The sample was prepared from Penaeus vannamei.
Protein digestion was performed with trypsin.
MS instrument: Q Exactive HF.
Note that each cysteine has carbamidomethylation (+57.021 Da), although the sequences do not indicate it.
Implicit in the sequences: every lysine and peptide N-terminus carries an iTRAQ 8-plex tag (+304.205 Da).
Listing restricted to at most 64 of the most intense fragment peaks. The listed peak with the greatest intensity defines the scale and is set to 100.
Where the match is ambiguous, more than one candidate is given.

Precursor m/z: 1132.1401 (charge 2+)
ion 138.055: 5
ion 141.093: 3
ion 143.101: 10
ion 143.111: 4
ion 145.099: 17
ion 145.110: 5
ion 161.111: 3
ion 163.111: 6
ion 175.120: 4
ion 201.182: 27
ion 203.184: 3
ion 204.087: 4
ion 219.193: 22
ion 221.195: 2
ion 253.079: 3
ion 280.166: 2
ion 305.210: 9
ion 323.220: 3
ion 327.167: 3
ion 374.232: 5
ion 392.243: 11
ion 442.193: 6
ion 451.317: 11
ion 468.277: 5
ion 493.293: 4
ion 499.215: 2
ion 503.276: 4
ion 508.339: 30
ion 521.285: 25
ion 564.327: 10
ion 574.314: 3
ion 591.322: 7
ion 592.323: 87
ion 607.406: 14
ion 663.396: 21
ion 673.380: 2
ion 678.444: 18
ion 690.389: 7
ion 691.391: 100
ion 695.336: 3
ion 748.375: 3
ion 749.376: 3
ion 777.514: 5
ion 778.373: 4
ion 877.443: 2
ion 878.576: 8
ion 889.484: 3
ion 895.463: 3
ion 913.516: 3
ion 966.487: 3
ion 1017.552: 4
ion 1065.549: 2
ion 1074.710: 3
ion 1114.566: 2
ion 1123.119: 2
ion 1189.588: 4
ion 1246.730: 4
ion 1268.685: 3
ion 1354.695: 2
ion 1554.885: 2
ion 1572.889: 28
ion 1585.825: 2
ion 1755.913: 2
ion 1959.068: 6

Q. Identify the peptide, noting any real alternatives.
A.
  SEAVPTQDGPVTVAVGK (99%)

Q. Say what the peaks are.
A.
- 451.32: y1
- 508.34: y2
- 607.41: y3
- 678.44: y4
- 777.51: y5
- 1246.73: y10
- 1572.89: y13
- 392.24: b1
- 521.29: b2
- 592.32: b3
- 691.39: b4
- 889.48: b6
- 1017.55: b7
- 1189.59: b9
- 1585.83: b13
- 1554.89: y13-H2O
- 503.28: b2-H2O
- 574.31: b3-H2O
- 673.38: b4-H2O
- 1114.57: b8-H2O
- 493.29: a2
- 564.33: a3
- 663.40: a4
- 327.17: internal PTQ
- 442.19: internal PTQD
- 468.28: internal PVTVA
- 499.22: internal PTQDG
- 305.21: tag ion

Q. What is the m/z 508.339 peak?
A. The ion observed at m/z 508.339 is y2. It represents the last 2 residues (GK), charge 1+.